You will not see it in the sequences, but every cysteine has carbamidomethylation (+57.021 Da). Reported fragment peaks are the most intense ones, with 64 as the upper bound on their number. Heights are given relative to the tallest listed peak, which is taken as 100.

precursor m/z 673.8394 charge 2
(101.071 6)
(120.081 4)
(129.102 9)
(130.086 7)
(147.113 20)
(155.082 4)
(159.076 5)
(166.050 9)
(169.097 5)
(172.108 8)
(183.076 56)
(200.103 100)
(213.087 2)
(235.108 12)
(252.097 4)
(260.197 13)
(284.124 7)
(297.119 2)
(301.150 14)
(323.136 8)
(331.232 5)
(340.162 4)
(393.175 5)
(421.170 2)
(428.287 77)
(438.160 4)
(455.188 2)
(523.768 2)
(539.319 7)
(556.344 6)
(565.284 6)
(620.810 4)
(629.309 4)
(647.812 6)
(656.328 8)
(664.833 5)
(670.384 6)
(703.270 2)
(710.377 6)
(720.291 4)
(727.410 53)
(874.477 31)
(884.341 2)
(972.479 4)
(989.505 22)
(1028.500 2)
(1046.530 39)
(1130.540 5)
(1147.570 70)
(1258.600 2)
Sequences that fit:
1. AQTGN[+0.9840]FGNQPALK (secure, 99%)
Molecular formula: C58H91N17O20
Calculated monoisotopic mass: 1345.6626 Da
Precursor mass error: +1.2 ppm
Cleavages seen: 11 of 12
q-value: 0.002
Source protein: Vitellogenin-A1 (LOC108714181, A0A1L8GLM1)
Species: Xenopus laevis
Order not shown by the fragments: A1-Q2
Assigned peaks: 200.103 b2 | 428.287 y4 | 1147.570 y11 | 183.076 b2-NH3 | 727.410 y7 | 1046.530 y10 | 874.477 y8 | 989.505 y9 | 147.113 y1 | 301.150 b3 | 260.197 y2 | 129.102 y1-H2O | 172.108 a2 | 539.319 y5-NH3 | 284.124 b3-NH3 | 130.086 y1-NH3 | 565.284 y11-H2O²⁺ | 101.071 imm(Q) | 670.384 y6 | 556.344 y5 | 710.377 y7-NH3 | 664.833 p-H2O²⁺ | 169.097 internal-PA | 159.076 internal-TG | 1130.540 y11-NH3 | 331.232 y3 | 629.309 y12-H2O²⁺ | 120.081 imm(F) | 340.162 b4-H2O | 972.479 y9-NH3 | 421.170 internal-TGN[+0.9840]F | 1258.600 y12-NH3 | 523.768 y10²⁺ | 455.188 b5-H2O

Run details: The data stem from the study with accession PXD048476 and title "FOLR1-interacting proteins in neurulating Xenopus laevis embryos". The sample was taken from Xenopus laevis. Stage 16 embryo lysates; FOLR1 immunoprecipitation with cross-linked protein G beads; short SDS-PAGE run; in-gel trypsin digestion; nanoLC C18 separation on Q Exactive Plus; top 15 HCD data-dependent acquisition; X! Tandem search. The protease used was trypsin.